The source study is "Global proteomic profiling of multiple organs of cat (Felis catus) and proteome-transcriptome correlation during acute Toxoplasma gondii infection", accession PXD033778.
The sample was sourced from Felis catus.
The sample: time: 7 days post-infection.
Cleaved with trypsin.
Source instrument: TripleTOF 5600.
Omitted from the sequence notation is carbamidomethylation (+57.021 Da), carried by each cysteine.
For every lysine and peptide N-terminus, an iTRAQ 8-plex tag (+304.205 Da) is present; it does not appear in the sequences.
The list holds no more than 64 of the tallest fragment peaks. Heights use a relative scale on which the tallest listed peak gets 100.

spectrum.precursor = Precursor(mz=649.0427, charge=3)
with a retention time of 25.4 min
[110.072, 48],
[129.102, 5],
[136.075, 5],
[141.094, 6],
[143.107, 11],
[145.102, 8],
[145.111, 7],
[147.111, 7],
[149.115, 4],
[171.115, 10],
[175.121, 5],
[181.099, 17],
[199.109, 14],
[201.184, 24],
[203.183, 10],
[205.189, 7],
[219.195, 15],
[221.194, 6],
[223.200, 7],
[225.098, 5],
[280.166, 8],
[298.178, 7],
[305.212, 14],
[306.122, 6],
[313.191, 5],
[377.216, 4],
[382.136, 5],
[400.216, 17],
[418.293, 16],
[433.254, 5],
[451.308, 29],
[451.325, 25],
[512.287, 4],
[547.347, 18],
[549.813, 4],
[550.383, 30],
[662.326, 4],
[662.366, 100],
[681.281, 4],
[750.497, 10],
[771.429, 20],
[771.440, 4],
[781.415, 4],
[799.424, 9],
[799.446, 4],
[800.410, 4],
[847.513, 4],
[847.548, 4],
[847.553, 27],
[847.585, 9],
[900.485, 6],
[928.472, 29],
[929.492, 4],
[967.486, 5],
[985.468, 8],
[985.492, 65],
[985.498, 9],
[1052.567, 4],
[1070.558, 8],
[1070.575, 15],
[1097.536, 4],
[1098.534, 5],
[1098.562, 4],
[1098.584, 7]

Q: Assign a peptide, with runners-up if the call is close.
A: LEDHEGLPTVVK (confidence 0.99)

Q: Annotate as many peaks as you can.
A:
| m/z | ion |
|---|---|
| 451.325 | y1 +K |
| 550.383 | y2 +V |
| 750.497 | y4 +TV |
| 847.553 | y5 +P |
| 418.293 | b1 +L |
| 547.347 | b2 +E |
| 662.366 | b3 +D |
| 799.424 | b4 +H |
| 400.216 | b4(2+) |
| 928.472 | b5 +E |
| 985.492 | b6 +G |
| 1098.584 | b7 +L |
| 781.415 | b4-H2O |
| 967.486 | b6-H2O |
| 771.429 | a4 |
| 1070.575 | a7 |
| 181.099 | int PT-H2O |
| 199.109 | int PT |
| 280.166 | int PTV-H2O |
| 298.178 | int PTV |
| 382.136 | int EDH |
| 110.072 | immonium H |
| 305.212 | intact tag |

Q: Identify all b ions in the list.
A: b1, b2, b3, b4, b5, b6 and b7.

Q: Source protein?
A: Cysteine--tRNA ligase, cytoplasmic (CARS1, A0ABI7W6C8), residues 712 to 723.

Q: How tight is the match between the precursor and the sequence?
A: The error is -4.0 ppm, given a calculated m/z of 649.0453.

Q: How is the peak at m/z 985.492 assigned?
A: The ion b6 gives the peak at m/z 985.492; it corresponds to the first 6 residues (LEDHEG), charge 1+.